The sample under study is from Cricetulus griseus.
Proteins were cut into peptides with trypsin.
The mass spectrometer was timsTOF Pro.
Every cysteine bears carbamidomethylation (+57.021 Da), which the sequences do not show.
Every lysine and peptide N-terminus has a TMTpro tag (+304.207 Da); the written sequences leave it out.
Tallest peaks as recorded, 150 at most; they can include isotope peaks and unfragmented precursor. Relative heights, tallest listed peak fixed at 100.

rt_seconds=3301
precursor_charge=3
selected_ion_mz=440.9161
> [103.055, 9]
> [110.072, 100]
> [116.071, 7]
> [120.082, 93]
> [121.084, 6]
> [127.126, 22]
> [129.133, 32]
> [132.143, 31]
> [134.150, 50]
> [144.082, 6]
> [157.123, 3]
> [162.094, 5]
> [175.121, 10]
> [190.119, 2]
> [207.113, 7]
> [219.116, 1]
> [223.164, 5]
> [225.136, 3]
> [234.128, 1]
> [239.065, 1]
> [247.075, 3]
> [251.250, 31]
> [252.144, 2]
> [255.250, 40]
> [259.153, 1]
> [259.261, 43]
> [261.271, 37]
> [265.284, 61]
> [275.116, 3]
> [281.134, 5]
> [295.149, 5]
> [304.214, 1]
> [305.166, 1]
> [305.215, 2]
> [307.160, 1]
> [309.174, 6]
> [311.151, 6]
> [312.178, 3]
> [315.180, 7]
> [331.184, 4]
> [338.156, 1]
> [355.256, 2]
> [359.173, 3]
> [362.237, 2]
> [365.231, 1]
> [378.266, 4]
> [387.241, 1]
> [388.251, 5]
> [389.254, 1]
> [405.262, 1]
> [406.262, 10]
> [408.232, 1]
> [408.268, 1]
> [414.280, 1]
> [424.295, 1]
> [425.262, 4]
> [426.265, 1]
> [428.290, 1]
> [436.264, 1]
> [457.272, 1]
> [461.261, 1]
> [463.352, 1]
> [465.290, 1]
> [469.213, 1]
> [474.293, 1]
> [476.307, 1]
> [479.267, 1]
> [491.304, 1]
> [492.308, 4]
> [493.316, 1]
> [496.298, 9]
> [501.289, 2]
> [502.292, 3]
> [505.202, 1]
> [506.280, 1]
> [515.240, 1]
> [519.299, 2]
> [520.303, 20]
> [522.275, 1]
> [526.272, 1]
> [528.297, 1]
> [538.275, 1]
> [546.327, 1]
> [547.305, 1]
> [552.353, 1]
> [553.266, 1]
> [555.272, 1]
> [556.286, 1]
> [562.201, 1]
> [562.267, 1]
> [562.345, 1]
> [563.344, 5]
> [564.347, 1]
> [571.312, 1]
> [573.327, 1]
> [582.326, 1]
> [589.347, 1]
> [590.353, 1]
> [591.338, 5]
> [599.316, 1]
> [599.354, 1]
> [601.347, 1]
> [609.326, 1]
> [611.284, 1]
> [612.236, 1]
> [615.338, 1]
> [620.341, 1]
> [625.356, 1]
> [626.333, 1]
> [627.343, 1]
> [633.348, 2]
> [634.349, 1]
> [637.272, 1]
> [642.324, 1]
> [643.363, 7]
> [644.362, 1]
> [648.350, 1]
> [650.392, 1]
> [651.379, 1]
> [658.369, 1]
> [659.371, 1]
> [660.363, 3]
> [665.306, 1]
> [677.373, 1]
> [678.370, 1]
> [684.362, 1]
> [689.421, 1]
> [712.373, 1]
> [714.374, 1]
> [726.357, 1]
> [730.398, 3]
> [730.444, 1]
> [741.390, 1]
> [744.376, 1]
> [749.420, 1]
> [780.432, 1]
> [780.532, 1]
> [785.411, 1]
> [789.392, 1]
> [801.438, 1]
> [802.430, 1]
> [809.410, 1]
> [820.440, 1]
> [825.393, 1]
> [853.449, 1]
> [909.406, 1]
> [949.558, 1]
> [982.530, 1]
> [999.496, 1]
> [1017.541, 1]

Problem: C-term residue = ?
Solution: Arginine (R)

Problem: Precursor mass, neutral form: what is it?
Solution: The value is 1319.726 Da, the product of (m/z − 1.00728) and 3.

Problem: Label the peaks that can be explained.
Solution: 175.121 (y(1)), 312.178 (y(2)), 425.262 (y(3)), 496.298 (y(4)), 643.363 (y(5)), 730.398 (y(6)), 801.438 (y(7)), 406.262 (b(1)), 520.303 (b(2)), 591.338 (b(3)), 678.370 (b(4)), 295.149 (y(2)-NH3), 408.232 (y(3)-NH3), 479.267 (y(4)-NH3), 626.333 (y(5)-NH3), 502.292 (b(2)-H2O), 573.327 (b(3)-H2O), 660.363 (b(4)-H2O), 378.266 (a(1)), 492.308 (a(2)), 563.344 (a(3)), 110.072 (immonium H), 120.082 (immonium F), 305.215 (tag ion), 127.126 (reporter ion), 129.133 (reporter ion), 132.143 (reporter ion), 134.150 (reporter ion), 121.084 (immonium F 13C), 426.265 (y(3) 13C), 493.316 (a(2) 13C), 564.347 (a(3) 13C), 644.362 (y(5) 13C)

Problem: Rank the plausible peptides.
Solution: TNASFAIHR
Match confidence: high
Competing matches: none found

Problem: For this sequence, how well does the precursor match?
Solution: The calculated m/z is 440.9163, so the error is -0.5 ppm.

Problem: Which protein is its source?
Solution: von Willebrand factor A domain-containing protein 5A (LOC100763569, A0A9J7FSJ4), residues 551 to 559 (other genes whose proteins hold it: 3).

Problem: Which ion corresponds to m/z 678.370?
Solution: m/z 678.370 corresponds to b(4), i.e. the first 4 residues (TNAS), charge 1+.

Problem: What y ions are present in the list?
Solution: y1, y2, y3, y4, y5, y6 and y7.